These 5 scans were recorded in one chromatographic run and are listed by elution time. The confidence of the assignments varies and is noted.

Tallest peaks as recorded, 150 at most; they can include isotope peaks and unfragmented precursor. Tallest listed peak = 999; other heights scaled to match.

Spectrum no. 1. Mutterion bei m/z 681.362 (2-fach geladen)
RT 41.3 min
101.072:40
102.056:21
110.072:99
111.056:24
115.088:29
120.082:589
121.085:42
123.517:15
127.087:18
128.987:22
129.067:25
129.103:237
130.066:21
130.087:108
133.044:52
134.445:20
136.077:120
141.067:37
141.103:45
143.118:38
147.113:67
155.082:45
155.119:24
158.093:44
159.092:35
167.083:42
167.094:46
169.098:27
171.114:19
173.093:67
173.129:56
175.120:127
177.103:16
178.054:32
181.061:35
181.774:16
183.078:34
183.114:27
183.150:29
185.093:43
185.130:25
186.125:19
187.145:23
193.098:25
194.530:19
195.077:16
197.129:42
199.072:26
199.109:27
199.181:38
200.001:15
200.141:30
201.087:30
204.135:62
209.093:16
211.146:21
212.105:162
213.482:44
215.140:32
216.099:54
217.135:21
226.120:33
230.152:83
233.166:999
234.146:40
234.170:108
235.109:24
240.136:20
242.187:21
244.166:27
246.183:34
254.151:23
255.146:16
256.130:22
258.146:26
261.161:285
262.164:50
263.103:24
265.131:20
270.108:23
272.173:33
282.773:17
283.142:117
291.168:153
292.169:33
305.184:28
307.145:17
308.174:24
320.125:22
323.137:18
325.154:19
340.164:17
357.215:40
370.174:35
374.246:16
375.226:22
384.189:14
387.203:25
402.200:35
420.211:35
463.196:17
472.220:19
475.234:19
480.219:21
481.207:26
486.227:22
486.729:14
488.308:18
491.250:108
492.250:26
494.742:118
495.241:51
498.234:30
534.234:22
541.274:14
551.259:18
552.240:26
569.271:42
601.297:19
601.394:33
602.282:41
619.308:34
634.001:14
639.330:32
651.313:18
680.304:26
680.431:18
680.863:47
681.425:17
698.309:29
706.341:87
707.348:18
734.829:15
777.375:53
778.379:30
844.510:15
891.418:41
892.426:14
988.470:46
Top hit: FLIPNASQAE(+57.02)SK, probability 0.65; else none of these, probability 0.35
Explained peaks:
m/z 101.072: imm. Q
m/z 120.082: imm. F
m/z 121.085: imm. F isotope
m/z 129.103: y1-H2O
m/z 130.087: y1-NH3
m/z 147.113: y1
m/z 183.150: int. IP-CO
m/z 211.146: int. IP
m/z 212.105: int. PN
m/z 216.099: int. SQ
m/z 233.166: a2
m/z 234.146: y2
m/z 234.170: a2 isotope
m/z 261.161: b2
m/z 262.164: b2 isotope
m/z 283.142: int. PNA
m/z 370.174: int. PNAS
m/z 374.246: b3
m/z 402.200: y3-H2O
m/z 420.211: y3
m/z 486.227: y9-NH3 2+
m/z 486.729: y9-NH3 2+ isotope
m/z 491.250: y4
m/z 492.250: y4 isotope
m/z 494.742: y9 2+
m/z 495.241: y9 2+ isotope
m/z 498.234: int. PNASQ
m/z 569.271: int. PNASQA
m/z 601.297: y5-H2O
m/z 602.282: y5-NH3
m/z 619.308: y5
m/z 706.341: y6
m/z 707.348: y6 isotope
m/z 777.375: y7
m/z 778.379: y7 isotope
m/z 891.418: y8
m/z 892.426: y8 isotope
m/z 988.470: y9

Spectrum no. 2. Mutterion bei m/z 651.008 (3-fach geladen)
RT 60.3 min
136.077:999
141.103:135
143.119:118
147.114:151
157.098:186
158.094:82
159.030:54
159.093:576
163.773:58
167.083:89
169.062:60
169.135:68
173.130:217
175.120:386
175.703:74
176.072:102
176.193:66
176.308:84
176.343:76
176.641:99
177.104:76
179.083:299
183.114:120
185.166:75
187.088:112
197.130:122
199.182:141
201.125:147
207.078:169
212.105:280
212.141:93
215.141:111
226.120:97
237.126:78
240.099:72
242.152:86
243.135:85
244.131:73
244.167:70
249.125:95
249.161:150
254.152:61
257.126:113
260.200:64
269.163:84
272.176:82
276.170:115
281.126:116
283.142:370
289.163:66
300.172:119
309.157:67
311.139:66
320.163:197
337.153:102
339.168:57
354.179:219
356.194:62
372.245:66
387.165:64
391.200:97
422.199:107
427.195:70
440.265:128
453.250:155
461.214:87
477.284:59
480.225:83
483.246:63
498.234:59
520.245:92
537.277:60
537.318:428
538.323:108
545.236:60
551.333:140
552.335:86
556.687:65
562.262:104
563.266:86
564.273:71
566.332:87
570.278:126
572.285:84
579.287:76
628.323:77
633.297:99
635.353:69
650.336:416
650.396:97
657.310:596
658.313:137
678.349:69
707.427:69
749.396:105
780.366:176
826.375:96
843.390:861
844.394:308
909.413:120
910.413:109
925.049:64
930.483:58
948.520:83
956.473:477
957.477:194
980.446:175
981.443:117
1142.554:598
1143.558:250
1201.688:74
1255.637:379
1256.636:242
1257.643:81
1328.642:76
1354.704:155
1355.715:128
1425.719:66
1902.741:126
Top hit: VGSPNAAVLWLWSSH(+57.02)NR, probability 0.90
Intensity explained: 42%
Order not shown by the fragments: V1-G2, P4-A7
Explained peaks:
m/z 157.098: b2
m/z 158.094: y1-NH3
m/z 159.093: imm. W
m/z 175.120: y1
m/z 226.120: b3-H2O
m/z 242.152: int. AAV
m/z 244.131: b3
m/z 257.126: int. NAA
m/z 283.142: int. PNA
m/z 289.163: y2
m/z 354.179: int. PNAA
m/z 356.194: int. NAAV
m/z 422.199: y6 2+
m/z 453.250: int. PNAAV
m/z 483.246: y3
m/z 566.332: int. PNAAVL
m/z 570.278: y4
m/z 579.287: b7-H2O
m/z 628.323: y9 2+
m/z 657.310: y5
m/z 658.313: y5 isotope
m/z 843.390: y6
m/z 844.394: y6 isotope
m/z 956.473: y7
m/z 957.477: y7 isotope
m/z 1142.554: y8
m/z 1143.558: y8 isotope
m/z 1255.637: y9
m/z 1256.636: y9 isotope
m/z 1257.643: y9 2nd isotope
m/z 1354.704: y10
m/z 1355.715: y10 isotope

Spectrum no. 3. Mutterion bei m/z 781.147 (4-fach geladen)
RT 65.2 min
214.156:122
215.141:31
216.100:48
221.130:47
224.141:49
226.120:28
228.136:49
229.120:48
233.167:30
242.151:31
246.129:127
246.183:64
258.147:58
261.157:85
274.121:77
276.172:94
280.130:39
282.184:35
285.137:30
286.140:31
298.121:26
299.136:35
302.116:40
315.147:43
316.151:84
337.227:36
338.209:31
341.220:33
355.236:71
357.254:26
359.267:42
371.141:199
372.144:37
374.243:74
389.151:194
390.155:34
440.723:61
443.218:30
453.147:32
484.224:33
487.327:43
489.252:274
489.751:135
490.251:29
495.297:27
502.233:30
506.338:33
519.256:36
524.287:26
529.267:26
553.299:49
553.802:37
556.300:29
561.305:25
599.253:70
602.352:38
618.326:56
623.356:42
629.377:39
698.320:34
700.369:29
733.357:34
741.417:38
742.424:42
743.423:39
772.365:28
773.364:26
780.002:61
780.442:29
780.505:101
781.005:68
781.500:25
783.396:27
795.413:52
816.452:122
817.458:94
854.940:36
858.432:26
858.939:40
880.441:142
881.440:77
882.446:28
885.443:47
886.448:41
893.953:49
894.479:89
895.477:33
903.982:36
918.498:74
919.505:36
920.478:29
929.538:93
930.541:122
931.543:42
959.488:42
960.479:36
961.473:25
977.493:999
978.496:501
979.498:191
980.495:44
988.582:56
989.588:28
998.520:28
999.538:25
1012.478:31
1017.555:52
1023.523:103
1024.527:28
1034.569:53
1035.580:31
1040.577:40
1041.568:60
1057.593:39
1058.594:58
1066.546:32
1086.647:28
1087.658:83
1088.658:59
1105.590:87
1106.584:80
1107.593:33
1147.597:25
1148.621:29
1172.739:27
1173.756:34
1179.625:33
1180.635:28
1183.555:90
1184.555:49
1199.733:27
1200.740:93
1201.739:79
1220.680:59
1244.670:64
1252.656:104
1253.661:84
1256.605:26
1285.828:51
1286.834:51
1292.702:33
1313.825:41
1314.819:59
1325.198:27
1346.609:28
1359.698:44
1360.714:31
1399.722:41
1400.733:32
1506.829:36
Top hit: EVC(+57.02)IDVGKEFGVATNTFFKPPC(+57.02)VSVYR selected as M+2, probability 0.90
Intensity explained: 45%
Order not shown by the fragments: E1-V2, D5-V12, T14-T16, P21-C22, S24-R27
Explained peaks:
m/z 216.100: int. TN
m/z 228.136: int. GVA
m/z 229.120: b2
m/z 258.147: int. KE
m/z 276.172: int. FK
m/z 371.141: b3-H2O
m/z 372.144: b3-H2O isotope
m/z 389.151: b3
m/z 390.155: b3 isotope
m/z 440.723: y7 2+
m/z 484.224: b4-H2O
m/z 489.252: y8 2+
m/z 489.751: y8 2+ isotope
m/z 490.251: y8 2+ 2nd isotope
m/z 502.233: b4
m/z 524.287: y4
m/z 553.299: y9 2+
m/z 553.802: y9 2+ isotope
m/z 599.253: b5-H2O
m/z 618.326: y10-NH3 2+
m/z 623.356: y5
m/z 698.320: b6-H2O
m/z 700.369: y11 2+
m/z 858.432: y14 2+
m/z 858.939: y14 2+ isotope
m/z 880.441: y7
m/z 881.440: y7 isotope
m/z 882.446: y7 2nd isotope
m/z 885.443: y15-NH3 2+
m/z 893.953: y15 2+
m/z 959.488: y8-H2O
m/z 977.493: y8
m/z 978.496: y8 isotope
m/z 979.498: y8 2nd isotope
m/z 980.495: y8 3rd isotope
m/z 1012.478: b9-H2O
m/z 1105.590: y9
m/z 1252.656: y10
m/z 1253.661: y10 isotope
m/z 1399.722: y11
m/z 1400.733: y11 isotope

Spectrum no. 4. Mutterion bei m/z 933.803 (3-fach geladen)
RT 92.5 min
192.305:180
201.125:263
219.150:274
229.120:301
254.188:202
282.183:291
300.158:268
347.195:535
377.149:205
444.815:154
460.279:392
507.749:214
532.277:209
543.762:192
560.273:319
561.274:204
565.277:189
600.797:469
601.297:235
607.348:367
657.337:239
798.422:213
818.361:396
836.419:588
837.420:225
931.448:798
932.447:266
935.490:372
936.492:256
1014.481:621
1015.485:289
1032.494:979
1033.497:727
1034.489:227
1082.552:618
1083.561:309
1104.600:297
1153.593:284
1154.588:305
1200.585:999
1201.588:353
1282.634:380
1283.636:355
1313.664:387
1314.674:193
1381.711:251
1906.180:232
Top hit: SEMENVNTLNAQIQVLNGHMKNASR selected as M+1, probability 0.55; else none of these, probability 0.45
Explained peaks:
m/z 507.749: y9 2+
m/z 798.422: y14 2+
m/z 1014.481: y9
m/z 1015.485: y9 isotope
m/z 1104.600: y20 2+
m/z 1282.634: y23-H2O 2+

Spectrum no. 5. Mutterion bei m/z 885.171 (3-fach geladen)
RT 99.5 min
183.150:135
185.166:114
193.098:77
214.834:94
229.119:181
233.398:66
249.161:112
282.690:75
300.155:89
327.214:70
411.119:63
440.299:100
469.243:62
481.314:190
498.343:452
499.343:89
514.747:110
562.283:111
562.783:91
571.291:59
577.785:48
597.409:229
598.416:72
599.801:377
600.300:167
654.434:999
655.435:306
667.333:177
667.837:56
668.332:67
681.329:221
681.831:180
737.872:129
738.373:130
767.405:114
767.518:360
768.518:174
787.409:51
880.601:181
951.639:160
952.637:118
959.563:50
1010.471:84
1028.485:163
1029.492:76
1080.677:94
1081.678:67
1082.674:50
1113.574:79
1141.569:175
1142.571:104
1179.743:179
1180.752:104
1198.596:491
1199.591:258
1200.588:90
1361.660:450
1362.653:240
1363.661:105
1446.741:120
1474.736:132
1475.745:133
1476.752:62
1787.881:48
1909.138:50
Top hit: (+57.02)-IRLPDDC(+57.02)TIGYIVEALLGVPLIR, probability 0.70; else none of these, probability 0.30
Explained peaks:
m/z 229.119: int. VE
m/z 300.155: int. VEA
m/z 327.214: b2
m/z 440.299: b3
m/z 481.314: y4-NH3
m/z 498.343: y4
m/z 499.343: y4 isotope
m/z 514.747: b8 2+
m/z 562.283: b9-H2O 2+
m/z 562.783: b9-H2O 2+ isotope
m/z 571.291: b9 2+
m/z 597.409: y5
m/z 598.416: y5 isotope
m/z 599.801: b10 2+
m/z 600.300: b10 2+ isotope
m/z 654.434: y6
m/z 655.435: y6 isotope
m/z 681.329: b11 2+
m/z 681.831: b11 2+ isotope
m/z 737.872: b12 2+
m/z 738.373: b12 2+ isotope
m/z 767.405: b6
m/z 767.518: y7
m/z 768.518: y7 isotope
m/z 787.409: b13 2+
m/z 880.601: y8
m/z 951.639: y9
m/z 952.637: y9 isotope
m/z 1010.471: b8-H2O
m/z 1028.485: b8
m/z 1029.492: b8 isotope
m/z 1080.677: y10
m/z 1081.678: y10 isotope
m/z 1082.674: y10 2nd isotope
m/z 1113.574: a9
m/z 1141.569: b9
m/z 1142.571: b9 isotope
m/z 1179.743: y11
m/z 1180.752: y11 isotope
m/z 1198.596: b10
m/z 1199.591: b10 isotope
m/z 1200.588: b10 2nd isotope
m/z 1361.660: b11
m/z 1362.653: b11 isotope
m/z 1363.661: b11 2nd isotope
m/z 1446.741: a12
m/z 1474.736: b12
m/z 1475.745: b12 isotope
m/z 1476.752: b12 2nd isotope

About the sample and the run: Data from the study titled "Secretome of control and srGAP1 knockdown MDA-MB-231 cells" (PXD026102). organism=Homo sapiens. Conditioned medium collected after 48 h, concentrated and buffer-exchanged, then TCA/acetone precipitated, reduced, alkylated and trypsin digested, with C18 desalting; nanoLC C18 120-min gradient, Q Exactive HF, data-dependent top-20 HCD. Conditions of this sample: strain: MDA-MB-231; material: conditioned medium (secretome); health: breast cancer; time: 48 h conditioning. The protease used was trypsin. MS/MS acquired on Q Exactive HF.